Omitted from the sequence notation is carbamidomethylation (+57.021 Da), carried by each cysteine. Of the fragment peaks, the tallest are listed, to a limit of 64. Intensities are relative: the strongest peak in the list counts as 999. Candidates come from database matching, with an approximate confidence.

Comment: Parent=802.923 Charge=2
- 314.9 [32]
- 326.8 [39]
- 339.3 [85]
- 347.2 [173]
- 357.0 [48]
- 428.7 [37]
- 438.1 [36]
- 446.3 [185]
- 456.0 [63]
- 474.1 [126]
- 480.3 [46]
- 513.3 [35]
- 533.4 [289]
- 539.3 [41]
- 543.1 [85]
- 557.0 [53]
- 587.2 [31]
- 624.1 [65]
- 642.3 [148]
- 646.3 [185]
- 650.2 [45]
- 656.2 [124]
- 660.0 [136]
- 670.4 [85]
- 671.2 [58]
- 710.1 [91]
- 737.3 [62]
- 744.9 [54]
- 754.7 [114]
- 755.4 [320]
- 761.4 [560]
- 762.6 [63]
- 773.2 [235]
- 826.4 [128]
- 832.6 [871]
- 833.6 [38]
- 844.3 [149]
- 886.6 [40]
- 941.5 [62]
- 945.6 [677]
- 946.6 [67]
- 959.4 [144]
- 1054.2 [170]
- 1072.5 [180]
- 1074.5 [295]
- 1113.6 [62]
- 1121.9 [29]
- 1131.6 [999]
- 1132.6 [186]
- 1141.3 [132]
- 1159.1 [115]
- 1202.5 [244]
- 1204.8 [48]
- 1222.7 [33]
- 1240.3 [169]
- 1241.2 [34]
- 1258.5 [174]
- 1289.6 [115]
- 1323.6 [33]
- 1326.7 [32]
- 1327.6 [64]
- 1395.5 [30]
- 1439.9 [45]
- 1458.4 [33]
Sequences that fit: {"VSESAGEIADISVTVK": "99%"}
Formula: C68H117N17O27
Theoretical neutral mass: 1603.8305 Da
Intensity explained: 78%
Cleavages seen: 12 of 15
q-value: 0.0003
Organism: Bacillus subtilis
Precursor neutral mass: 1603.831 Da
Order not fixed by the main ion series: V1-S2, T14-K16
Fragment assignments: 1131.6 = y11 | 832.6 = y8 | 945.6 = y9 | 761.4 = y7 | 755.4 = b8-H2O | 1074.5 = y10 | 533.4 = y5 | 1202.5 = y12 | 773.2 = b8 | 1132.6 = y11 13C | 446.3 = y4 | 646.3 = y6 | 1072.5 = b11 | 1258.5 = b13 | 347.2 = y3 | 844.3 = b9 | 642.3 = b7-H2O | 959.4 = b10 | 660.0 = b7 | 1141.3 = b12-H2O | 826.4 = b9-H2O | 474.1 = b5 | 1289.6 = y13 | 710.1 = y14(2+) | 946.6 = y9 13C | 762.6 = y7 13C | 456.0 = b5-H2O | 941.5 = b10-H2O | 1113.6 = y11-H2O | 833.6 = y8 13C | 513.3 = b6-H2O

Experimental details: This one is from Bacillus subtilis subsp. subtilis str. 168. Digestion enzyme: trypsin. Instrument used: Q Exactive Plus. The fragment scans are low resolution (about ±0.5 m/z).